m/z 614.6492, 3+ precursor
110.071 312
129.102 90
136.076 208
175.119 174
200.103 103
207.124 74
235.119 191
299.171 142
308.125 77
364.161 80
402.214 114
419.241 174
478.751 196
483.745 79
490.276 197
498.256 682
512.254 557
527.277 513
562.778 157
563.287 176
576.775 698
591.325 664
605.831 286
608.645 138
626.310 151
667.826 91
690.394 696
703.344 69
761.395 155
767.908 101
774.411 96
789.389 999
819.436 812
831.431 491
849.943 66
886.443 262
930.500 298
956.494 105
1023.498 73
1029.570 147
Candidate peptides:
1. SGYVRPEPHEVTAPFR: 99%
Error: +2.0 ppm | Explained intensity: 74% | Protein match: Beta-lactamase domain protein (Amuc_0878, B2UQH6) | Position in protein: 128-143 | Organism: Akkermansia muciniphila | Measured neutral mass: 1840.926 Da | Residues the ladder does not order: S1-Y3, V4-E7, P14-F15
Assigned peaks:
m/z 110.071: Imm-H
m/z 136.076: Imm-Y
m/z 175.119: y1
m/z 207.124: int. PH-CO
m/z 235.119: int. PH
m/z 308.125: b3
m/z 364.161: int. EPH
m/z 402.214: y3-NH3
m/z 419.241: y3
m/z 478.751: y8^2
m/z 490.276: y4
m/z 512.254: b9^2
m/z 527.277: y9^2
m/z 576.775: b10^2
m/z 591.325: y5
m/z 608.645: p-H2O^3
m/z 626.310: b11^2
m/z 667.826: b12-H2O^2
m/z 690.394: y6
m/z 703.344: b13-H2O^2
m/z 761.395: a7
m/z 767.908: y13^2
m/z 789.389: b7
m/z 819.436: y7
m/z 886.443: b8
m/z 956.494: y8
m/z 1023.498: b9

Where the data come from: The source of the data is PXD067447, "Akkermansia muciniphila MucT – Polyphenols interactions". Derived from Akkermansia muciniphila ATCC BAA-835. Cell pellets lysed by sonication in Tris buffer, proteins reduced, alkylated and trypsin digested; peptides analysed by nanoLC-MS/MS on an nLC1000 with an Orbitrap Exploris 480. Conditions of this sample: strain: MucT (ATCC BAA-835); material: cells; medium: basal medium; treatment: vehicle control; time: 12 h. For digestion, trypsin was used. Instrument: Orbitrap Exploris 480 (fragmentation by HCD).